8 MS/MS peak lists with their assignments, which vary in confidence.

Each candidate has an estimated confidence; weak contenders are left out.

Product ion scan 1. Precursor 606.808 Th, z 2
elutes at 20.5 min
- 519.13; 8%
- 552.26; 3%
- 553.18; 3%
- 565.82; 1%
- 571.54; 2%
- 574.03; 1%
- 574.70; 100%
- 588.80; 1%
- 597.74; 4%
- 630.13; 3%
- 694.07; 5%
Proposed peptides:
1. (tmt)-M(ox)TTDVASSR [toss-up, 60%]
What each peak is:
597.74: parent-H2O 2+

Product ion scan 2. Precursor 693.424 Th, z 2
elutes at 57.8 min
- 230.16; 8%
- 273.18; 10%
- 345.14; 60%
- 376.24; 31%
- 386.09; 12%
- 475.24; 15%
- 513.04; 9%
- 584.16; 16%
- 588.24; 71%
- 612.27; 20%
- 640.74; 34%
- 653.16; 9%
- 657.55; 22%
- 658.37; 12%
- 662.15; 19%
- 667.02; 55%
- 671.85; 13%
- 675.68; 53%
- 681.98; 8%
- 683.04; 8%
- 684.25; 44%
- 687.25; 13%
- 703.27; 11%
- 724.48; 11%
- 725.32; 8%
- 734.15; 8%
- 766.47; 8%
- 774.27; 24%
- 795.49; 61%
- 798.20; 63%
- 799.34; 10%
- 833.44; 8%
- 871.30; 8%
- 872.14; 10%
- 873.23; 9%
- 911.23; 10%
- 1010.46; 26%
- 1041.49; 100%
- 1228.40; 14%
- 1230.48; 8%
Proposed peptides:
1. (tmt)-DPAVADLVK(tmt) [near certain, 99%]
What each peak is:
1041.49: y(8)
588.24: y(3)
798.20: b(6)
345.14: b(1)
684.25: parent-H2O 2+
376.24: y(1)
1010.46: b(8)
774.27: y(5)
612.27: b(4)
584.16: a(4)
475.24: y(2)
703.27: y(4)
799.34: b(6) M+1
911.23: b(7)
513.04: b(3)
683.04: b(5)

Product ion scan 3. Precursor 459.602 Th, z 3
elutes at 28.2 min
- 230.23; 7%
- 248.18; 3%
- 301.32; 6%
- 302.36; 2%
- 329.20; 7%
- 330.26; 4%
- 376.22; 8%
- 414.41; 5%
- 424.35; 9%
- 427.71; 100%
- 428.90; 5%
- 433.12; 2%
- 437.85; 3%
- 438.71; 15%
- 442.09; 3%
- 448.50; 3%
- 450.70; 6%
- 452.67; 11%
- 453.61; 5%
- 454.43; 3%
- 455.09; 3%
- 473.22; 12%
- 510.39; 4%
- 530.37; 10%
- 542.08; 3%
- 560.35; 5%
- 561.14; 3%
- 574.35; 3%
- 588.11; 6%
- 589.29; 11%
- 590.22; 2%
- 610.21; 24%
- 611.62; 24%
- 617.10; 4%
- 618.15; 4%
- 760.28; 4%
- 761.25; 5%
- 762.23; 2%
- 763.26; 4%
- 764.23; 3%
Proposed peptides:
1. (tmt)-AQTSAAGQGK(tmt) [very likely, 90%]
What each peak is:
473.22: b(8) 2+
589.29: a(4)
530.37: b(3) or y(9)-NH3 2+
424.35: y(7) 2+
376.22: y(1)
617.10: b(4)
760.28: y(6)
433.12: y(2)

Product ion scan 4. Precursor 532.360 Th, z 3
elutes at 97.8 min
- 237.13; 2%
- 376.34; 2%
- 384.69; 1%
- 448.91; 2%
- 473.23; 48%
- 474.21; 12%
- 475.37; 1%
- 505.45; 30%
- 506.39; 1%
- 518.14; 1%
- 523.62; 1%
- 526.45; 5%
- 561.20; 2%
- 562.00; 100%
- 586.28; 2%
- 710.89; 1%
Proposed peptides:
1. (tmt)-ILQAIQLLPK(tmt) [very likely, 90%]
What each peak is:
562.00: b(8) 2+
473.23: y(2)
505.45: b(7) 2+
474.21: y(2) M+1
526.45: parent-H2O 3+
448.91: b(6) 2+
586.28: y(3)
561.20: y(8)-H2O 2+
376.34: y(1)

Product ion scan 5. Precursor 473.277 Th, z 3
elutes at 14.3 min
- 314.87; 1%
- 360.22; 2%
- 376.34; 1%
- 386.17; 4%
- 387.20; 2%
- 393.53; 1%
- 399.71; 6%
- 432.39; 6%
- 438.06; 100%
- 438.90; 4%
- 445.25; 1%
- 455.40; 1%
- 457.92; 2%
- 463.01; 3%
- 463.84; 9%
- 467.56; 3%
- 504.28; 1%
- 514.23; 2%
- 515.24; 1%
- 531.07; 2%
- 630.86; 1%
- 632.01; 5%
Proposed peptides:
1. (tmt)-RQAAEEQK(tmt) [very likely, 90%]
What each peak is:
386.17: b(1)
467.56: parent-H2O 3+

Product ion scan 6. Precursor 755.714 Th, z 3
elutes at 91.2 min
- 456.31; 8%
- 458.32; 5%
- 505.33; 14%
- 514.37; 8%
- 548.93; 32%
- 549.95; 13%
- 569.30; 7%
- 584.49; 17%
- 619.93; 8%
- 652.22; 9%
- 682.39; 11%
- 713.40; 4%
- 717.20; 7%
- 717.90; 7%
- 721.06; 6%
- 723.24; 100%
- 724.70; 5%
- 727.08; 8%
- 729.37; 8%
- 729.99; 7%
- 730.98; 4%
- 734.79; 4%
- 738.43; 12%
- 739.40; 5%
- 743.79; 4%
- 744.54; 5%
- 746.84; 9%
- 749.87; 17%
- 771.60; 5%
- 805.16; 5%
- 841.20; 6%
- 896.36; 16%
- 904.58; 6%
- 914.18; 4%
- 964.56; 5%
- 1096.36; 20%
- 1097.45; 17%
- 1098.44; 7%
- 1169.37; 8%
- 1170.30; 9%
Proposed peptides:
1. (tmt)-TSS(ph)LDTLAAPYLAGHWPR [toss-up, 40%]
2. (tmt)-TS(ph)SLDTLAAPYLAGHWPR [long shot, 30%]
3. (tmt)-TSSLDT(ph)LAAPYLAGHWPR [long shot, 20%]
4. (tmt)-T(ph)SSLDTLAAPYLAGHWPR [long shot, 10%]
What each peak is for the leading candidate:
548.93: y(9) 2+
1096.36: y(9)
1097.45: y(9) M+1
749.87: parent-H2O 3+
896.36: b(6)-H2O
652.22: y(5)
727.08: y(13) 2+
1169.37: b(9)
619.93: y(11) 2+
717.90: y(13)-H2O 2+
1098.44: b(8)
904.58: b(15) 2+
914.18: b(6)

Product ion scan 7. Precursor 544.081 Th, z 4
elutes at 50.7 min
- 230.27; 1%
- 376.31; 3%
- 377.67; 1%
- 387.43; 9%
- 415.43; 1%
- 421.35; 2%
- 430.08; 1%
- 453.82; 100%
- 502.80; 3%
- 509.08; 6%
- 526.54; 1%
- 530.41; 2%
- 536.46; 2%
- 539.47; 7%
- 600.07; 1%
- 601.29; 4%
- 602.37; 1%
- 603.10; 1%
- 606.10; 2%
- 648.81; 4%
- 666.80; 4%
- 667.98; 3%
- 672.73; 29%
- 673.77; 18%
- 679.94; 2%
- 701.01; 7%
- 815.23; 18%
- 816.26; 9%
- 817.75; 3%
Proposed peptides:
1. (tmt)-K(tmt)ADK(tmt)LDFEYK(tmt) [near certain, 99%]
What each peak is:
453.82: b(6) 3+
815.23: y(4)
816.26: y(4) M+1
387.43: b(3) 2+
701.01: y(7) 2+
502.80: b(7) 3+
376.31: y(1)
679.94: b(6) 2+

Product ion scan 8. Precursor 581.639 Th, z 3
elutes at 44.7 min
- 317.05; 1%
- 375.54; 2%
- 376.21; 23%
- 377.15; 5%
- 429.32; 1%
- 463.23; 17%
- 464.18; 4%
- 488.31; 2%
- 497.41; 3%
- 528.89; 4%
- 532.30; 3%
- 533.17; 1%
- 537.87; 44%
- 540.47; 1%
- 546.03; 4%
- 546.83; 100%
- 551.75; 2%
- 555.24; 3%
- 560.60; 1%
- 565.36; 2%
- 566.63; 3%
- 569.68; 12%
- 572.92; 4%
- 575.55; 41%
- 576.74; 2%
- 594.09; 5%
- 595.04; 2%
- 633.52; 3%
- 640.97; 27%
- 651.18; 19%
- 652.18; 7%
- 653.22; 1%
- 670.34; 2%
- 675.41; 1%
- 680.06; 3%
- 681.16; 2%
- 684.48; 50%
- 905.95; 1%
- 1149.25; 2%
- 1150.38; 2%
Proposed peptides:
1. (tmt)-TYGEPESVGMSK(tmt) [near certain, 99%]
What each peak is:
546.83: b(8) 2+
684.48: b(11) 2+
537.87: b(8)-H2O 2+
640.97: b(10) 2+
376.21: y(1)
651.18: y(4)
463.23: y(2)
594.09: y(3)
377.15: y(1) M+1
464.18: y(2) M+1
532.30: y(8) 2+
680.06: b(4)
375.54: y(5) 2+
1149.25: b(9)
595.04: y(3) M+1
681.16: b(4) M+1
1150.38: b(9) M+1

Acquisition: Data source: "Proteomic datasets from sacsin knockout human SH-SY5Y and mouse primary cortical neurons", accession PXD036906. organism=Mus musculus. Proteins were digested with trypsin. These are CID spectra. Fragment m/z values are accurate only to about 0.5.